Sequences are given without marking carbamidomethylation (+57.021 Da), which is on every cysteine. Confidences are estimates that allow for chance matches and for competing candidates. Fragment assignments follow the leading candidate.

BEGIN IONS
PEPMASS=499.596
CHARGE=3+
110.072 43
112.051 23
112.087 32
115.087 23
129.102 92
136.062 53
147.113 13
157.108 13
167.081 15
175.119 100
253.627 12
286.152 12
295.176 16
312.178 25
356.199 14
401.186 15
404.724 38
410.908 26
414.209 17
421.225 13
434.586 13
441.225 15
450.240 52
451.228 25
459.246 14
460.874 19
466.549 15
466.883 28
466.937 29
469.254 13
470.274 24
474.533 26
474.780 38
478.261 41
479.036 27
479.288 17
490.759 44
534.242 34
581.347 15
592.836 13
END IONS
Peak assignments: 175.119 is y1, 356.199 is y6^2, 404.724 is y7^2, 581.347 is y10^2, 157.108 is y1-H2O, 470.274 is b10-H3PO4^2, 466.937 is prec-H3PO4^3, 112.087 is R-NH3 immonium
Interpretation: PAS(+79.97)PKKPPPGERR - 0.99
Mods: phosphorylation on S3
Elemental formula: C62H106N21O20P
Explained intensity: 24%
Backbone bonds with an ion: 4 of 12
Source protein: Serine/arginine repetitive matrix protein 2 (SRRM2, Q9UQ35)
Organism: Homo sapiens
Order taken from the database: P1-S3, P4-K6, P8-R12

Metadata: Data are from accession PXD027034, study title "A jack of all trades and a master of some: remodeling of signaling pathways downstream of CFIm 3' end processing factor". The sample material stems from Homo sapiens. Spectrometer: Q Exactive HF.